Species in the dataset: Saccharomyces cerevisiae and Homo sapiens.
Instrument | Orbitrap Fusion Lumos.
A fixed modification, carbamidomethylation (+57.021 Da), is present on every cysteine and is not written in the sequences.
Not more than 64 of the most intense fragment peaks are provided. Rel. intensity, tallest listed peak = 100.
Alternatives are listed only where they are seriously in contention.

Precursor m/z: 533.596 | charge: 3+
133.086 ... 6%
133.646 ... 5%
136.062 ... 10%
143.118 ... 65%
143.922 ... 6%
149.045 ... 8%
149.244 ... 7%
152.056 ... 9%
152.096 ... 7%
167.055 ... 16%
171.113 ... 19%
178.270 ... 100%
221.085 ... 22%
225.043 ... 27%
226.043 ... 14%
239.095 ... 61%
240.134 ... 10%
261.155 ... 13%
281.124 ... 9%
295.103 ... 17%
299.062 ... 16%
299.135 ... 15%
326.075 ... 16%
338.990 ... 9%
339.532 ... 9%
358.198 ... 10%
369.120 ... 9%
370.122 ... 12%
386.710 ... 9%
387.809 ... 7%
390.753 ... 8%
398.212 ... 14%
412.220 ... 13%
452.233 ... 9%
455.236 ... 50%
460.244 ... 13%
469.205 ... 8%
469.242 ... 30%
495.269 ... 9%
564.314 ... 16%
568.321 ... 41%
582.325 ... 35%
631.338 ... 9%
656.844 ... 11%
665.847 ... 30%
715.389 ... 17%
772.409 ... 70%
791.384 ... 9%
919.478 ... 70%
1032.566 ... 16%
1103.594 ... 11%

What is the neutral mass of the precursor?
The m/z less the proton mass (1.00728), all multiplied by 3, is 1597.766 Da.

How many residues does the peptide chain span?
Its length is 15 residues.

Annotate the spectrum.
143.118 a2, 171.113 b2, 240.134 b3-98, 261.155 y2, 326.075 int. S(+79.97)GT, 358.198 y6^2, 386.710 y7^2, 398.212 y3, 455.236 y4, 460.244 y8^2, 469.242 b6-98, 568.321 y5, 582.325 b7-98, 631.338 y12^2, 665.847 y13-98^2, 715.389 y6, 772.409 y7, 919.478 y8, 1032.566 y9, 1103.594 y10

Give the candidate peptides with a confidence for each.
GLS(+79.97)GTAIFGFLGHNK - 0.95

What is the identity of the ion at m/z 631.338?
The signal at m/z 631.338 is annotated y12^2: the last 12 residues (GTAIFGFLGHNK), charge 2+.